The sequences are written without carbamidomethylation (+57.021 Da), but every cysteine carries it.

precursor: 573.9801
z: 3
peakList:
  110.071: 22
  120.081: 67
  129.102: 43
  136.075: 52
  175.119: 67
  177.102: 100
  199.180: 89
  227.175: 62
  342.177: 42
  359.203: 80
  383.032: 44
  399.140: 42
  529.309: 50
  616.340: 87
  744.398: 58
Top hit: LLIYDGSTLQSGIPSR
Reliability: 0.90
Also possible: -
Formula: C76H126N20O25
Precursor mass error: -1.1 ppm
Intensity explained: 65%
Cleavages seen: 6 of 15
Measured neutral mass: 1718.918 Da
Matched peaks: 199.180 a2 | 616.340 y6 | 359.203 y3 | 175.119 y1 | 227.175 b2 | 744.398 y7 | 136.075 immonium Y | 529.309 y5 | 342.177 y3-NH3

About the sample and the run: Organism of origin: Rattus norvegicus. Conditions of this sample: method: nanoLC-MS/MS, data-dependent acquisition, label-free. Peptides were produced with trypsin as the protease.